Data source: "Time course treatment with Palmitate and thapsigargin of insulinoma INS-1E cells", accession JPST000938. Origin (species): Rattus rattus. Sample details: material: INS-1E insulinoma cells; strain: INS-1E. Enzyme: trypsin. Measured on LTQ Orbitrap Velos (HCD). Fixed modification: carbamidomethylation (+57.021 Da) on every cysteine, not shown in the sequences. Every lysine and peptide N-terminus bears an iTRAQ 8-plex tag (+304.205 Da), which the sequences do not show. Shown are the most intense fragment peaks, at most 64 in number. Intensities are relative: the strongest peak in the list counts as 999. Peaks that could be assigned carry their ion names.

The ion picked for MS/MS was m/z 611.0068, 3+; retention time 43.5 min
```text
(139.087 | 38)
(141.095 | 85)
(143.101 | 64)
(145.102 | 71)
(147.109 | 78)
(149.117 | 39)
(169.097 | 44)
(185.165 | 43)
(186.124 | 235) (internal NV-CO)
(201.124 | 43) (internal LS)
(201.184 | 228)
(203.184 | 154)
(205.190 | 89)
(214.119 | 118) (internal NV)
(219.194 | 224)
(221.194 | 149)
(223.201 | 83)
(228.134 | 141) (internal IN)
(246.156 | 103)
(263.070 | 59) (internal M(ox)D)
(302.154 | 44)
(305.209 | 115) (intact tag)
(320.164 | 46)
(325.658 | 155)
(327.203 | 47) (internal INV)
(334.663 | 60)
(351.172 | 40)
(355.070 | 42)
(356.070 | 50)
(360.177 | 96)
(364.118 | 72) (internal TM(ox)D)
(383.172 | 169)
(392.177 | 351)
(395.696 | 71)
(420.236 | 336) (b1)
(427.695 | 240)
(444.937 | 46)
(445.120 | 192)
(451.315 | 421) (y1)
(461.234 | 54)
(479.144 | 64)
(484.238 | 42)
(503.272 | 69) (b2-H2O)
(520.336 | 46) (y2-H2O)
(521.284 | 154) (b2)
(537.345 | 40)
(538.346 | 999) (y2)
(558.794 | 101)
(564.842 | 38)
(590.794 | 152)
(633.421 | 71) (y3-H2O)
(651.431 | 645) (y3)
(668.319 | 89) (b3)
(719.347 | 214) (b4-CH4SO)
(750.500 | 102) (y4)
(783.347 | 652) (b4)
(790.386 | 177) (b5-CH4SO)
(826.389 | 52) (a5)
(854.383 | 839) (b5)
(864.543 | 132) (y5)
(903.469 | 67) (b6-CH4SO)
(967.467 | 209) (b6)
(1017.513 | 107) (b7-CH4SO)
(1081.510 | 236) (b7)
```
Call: DTM(ox)DAINVLSK
Posterior probability: 99%
Modified residues: oxidation on M3; Precursor error: -1.8 ppm; Intensity explained: 64%; Cleavages seen: 10 of 10; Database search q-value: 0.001; Protein: Pseudouridylate synthase 7 homolog (Pus7, A0A8I5ZQ13)